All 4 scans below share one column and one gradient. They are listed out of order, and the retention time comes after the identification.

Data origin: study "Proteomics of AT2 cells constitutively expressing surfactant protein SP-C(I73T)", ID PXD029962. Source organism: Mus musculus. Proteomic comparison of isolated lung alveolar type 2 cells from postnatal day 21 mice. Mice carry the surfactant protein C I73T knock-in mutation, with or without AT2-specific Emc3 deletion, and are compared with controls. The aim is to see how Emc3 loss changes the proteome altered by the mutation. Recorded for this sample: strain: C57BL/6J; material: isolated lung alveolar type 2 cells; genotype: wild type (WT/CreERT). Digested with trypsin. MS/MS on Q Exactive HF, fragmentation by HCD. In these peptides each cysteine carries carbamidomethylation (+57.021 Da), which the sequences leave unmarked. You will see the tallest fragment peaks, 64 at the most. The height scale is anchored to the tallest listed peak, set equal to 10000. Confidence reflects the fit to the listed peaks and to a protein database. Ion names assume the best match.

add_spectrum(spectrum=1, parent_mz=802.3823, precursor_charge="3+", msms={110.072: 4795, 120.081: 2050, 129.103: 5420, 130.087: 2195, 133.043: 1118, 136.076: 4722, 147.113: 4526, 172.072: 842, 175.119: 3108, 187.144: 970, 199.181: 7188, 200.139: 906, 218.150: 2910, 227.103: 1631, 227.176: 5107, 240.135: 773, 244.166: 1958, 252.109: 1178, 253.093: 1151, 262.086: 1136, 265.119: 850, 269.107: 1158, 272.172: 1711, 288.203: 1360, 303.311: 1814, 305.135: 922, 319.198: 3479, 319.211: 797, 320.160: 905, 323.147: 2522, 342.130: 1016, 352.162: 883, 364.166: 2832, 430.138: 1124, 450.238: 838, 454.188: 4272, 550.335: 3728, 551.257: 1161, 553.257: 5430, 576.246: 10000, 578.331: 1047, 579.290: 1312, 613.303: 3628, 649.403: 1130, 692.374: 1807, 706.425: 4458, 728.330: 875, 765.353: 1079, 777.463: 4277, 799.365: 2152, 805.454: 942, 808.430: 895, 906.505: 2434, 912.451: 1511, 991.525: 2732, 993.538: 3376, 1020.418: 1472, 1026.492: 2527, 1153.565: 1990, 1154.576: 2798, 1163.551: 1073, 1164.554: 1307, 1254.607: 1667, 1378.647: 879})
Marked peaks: {"175.119": "y1 +R", "288.203": "y2 +L", "550.335": "y4 +YV", "649.403": "y5 +V", "706.425": "y6 +G", "777.463": "y7 +A", "906.505": "y8 +E", "993.538": "y9 +S", "1153.565": "y10 +C", "1254.607": "y11 +T", "323.147": "b3 +NAH", "454.188": "b4 +M", "553.257": "b5 +V", "305.135": "b3-H2O", "1020.418": "b10-H2O", "320.160": "GVY internal", "342.130": "PED internal", "110.072": "imm H", "133.043": "imm C(cam)", "136.076": "imm Y", "1154.576": "y10 iso1"}
Shortlist:
  NAHMVPEDGSLTCSEAGVYVLR (very strong)
Retention time: 90.4 min

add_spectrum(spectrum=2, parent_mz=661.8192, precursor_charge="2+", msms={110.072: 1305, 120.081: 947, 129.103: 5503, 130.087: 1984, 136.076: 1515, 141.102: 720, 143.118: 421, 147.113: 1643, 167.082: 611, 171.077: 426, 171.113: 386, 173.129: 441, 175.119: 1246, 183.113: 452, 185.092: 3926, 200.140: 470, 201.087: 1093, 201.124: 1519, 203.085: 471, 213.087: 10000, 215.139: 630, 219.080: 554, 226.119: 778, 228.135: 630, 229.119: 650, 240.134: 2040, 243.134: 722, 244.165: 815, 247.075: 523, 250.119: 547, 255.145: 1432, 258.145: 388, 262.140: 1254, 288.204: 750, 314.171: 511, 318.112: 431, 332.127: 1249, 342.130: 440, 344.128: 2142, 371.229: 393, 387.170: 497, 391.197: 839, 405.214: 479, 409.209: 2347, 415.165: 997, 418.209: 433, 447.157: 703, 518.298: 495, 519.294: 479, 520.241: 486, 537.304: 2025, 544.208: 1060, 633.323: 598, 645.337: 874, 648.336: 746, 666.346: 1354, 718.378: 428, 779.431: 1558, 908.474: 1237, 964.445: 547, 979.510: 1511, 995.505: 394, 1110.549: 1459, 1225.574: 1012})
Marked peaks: {"147.113": "y1 +K", "262.140": "y2 +D", "409.209": "y3 +F", "537.304": "y4 +K", "666.346": "y5 +E", "779.431": "y6 +I", "908.474": "y7 +E", "979.510": "y8 +A", "1110.549": "y9 +M", "1225.574": "y10 +D", "213.087": "b2 +PD", "344.128": "b3 +M", "415.165": "b4 +A", "544.208": "b5 +E", "129.103": "y1-H2O", "130.087": "y1-NH3", "391.197": "y3-H2O", "519.294": "y4-H2O", "648.336": "y5-H2O", "185.092": "a2", "387.170": "a4", "201.087": "AE internal", "203.085": "MA internal", "215.139": "EI-CO internal", "219.080": "DM-CO internal", "240.134": "EK-H2O internal", "243.134": "EI internal", "247.075": "DM internal", "258.145": "EK internal", "314.171": "AEI internal", "318.112": "DMA internal", "332.127": "MAE internal", "371.229": "IEK internal", "405.214": "EKF internal", "447.157": "DMAE internal", "518.298": "IEKF internal", "520.241": "EKFD internal", "120.081": "imm F"}
Shortlist:
  PDMAEIEKFDK (very strong)
Retention time: 72.1 min

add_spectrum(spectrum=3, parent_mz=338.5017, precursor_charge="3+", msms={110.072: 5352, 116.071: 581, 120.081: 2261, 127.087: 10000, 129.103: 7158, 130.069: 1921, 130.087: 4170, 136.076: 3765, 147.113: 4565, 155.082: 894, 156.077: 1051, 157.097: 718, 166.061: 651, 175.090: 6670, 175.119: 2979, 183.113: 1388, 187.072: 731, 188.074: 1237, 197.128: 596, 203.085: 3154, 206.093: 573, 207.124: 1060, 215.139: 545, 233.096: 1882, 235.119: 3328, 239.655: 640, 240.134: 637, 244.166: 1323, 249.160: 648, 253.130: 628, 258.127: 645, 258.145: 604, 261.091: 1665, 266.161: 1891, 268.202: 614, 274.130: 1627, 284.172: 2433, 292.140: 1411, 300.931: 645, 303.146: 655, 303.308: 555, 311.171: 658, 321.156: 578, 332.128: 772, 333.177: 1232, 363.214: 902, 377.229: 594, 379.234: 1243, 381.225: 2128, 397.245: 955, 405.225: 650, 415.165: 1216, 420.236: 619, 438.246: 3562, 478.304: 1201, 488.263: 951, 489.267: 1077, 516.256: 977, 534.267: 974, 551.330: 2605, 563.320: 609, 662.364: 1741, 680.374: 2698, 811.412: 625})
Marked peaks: {"147.113": "y1 +K", "284.172": "y2 +H", "381.225": "y3 +P", "438.246": "y4 +G", "551.330": "y5 +L", "680.374": "y6 +E", "811.412": "y7 +M", "203.085": "b2 +MA", "129.103": "y1-H2O", "130.087": "y1-NH3", "266.161": "y2-H2O", "363.214": "y3-H2O", "420.236": "y4-H2O", "662.364": "y6-H2O", "175.090": "a2", "292.140": "GPH internal", "332.128": "AME internal", "405.225": "LGPH internal", "110.072": "imm H"}
Shortlist:
  MAMELGPHK (very strong)
Retention time: 35.0 min

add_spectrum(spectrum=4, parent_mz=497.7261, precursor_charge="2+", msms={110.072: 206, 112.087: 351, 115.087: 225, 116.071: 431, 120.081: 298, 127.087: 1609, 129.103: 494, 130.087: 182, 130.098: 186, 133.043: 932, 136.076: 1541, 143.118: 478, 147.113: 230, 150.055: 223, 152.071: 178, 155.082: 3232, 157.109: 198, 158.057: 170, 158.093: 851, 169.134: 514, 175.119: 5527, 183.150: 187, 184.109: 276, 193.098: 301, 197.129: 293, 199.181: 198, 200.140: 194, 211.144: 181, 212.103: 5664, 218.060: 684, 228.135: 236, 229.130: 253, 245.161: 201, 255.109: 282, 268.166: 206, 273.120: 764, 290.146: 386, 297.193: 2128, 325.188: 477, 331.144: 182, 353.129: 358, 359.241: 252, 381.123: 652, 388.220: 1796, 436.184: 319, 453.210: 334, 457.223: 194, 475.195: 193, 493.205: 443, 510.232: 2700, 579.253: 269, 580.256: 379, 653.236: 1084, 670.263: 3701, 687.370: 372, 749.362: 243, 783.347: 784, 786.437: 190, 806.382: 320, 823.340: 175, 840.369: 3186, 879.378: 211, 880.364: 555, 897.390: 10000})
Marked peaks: {"175.119": "y1 +R", "290.146": "y2 +D", "453.210": "y3 +Y", "510.232": "y4 +G", "670.263": "y5 +C", "783.347": "y6 +L", "840.369": "y7 +G", "897.390": "y8 +G", "155.082": "b2 +PG", "212.103": "b3 +G", "325.188": "b4 +L", "157.109": "y1-H2O", "158.093": "y1-NH3", "273.120": "y2-NH3", "436.184": "y3-NH3", "493.205": "y4-NH3", "653.236": "y5-NH3", "823.340": "y7-NH3", "879.378": "y8-H2O", "880.364": "y8-NH3", "127.087": "a2", "184.109": "a3", "297.193": "a4", "218.060": "CG internal", "228.135": "GGL internal", "331.144": "GLC internal", "381.123": "CGY internal", "112.087": "imm R-NH3", "133.043": "imm C(cam)", "136.076": "imm Y"}
Shortlist:
  PGGLCGYDR (very strong)
Retention time: 56.6 min